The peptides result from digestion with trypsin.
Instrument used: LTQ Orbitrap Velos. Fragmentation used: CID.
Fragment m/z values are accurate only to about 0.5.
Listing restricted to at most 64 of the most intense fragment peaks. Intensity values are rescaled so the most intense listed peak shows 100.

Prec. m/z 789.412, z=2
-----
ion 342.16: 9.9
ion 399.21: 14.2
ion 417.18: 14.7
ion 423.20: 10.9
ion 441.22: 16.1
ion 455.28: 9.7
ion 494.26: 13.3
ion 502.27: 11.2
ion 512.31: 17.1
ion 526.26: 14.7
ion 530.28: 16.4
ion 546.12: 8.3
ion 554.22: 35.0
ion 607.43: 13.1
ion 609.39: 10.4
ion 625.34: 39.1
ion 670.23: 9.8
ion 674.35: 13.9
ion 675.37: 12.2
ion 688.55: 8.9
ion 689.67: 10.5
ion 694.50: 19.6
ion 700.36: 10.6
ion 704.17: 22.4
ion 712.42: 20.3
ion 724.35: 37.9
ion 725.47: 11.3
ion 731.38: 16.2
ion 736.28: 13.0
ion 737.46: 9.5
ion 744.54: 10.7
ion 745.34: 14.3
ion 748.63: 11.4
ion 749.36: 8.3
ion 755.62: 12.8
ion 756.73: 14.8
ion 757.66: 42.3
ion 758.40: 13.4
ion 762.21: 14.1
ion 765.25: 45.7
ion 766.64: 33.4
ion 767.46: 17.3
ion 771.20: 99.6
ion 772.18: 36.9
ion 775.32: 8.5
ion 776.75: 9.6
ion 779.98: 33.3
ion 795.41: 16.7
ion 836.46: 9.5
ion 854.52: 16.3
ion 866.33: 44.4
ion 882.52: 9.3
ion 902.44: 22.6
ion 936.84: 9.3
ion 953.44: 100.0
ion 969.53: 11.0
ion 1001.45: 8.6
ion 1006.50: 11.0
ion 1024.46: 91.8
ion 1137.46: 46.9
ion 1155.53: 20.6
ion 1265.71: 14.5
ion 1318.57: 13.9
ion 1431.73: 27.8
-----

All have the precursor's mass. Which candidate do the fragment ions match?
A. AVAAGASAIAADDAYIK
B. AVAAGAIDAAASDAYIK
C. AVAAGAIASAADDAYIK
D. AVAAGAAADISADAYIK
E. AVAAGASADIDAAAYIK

(C)

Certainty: almost certain
Fragment annotation:
m/z 494.26: y4
m/z 609.39: y5
m/z 724.35: y6
m/z 795.41: y7
m/z 866.33: y8
m/z 953.44: y9
m/z 1024.46: y10
m/z 1137.46: y11
m/z 1265.71: y13
m/z 441.22: b6
m/z 554.22: b7
m/z 625.34: b8
m/z 712.42: b9
m/z 854.52: b11
m/z 969.53: b12
m/z 1155.53: b14
m/z 1318.57: b15
m/z 1431.73: b16
m/z 1006.50: y10-H2O
m/z 607.43: b8-H2O
m/z 836.46: b11-H2O
m/z 342.16: a5
m/z 526.26: a7
m/z 423.20: y3 or b6-H2O
m/z 779.98: prec-H2O^2
m/z 725.47: y6 13C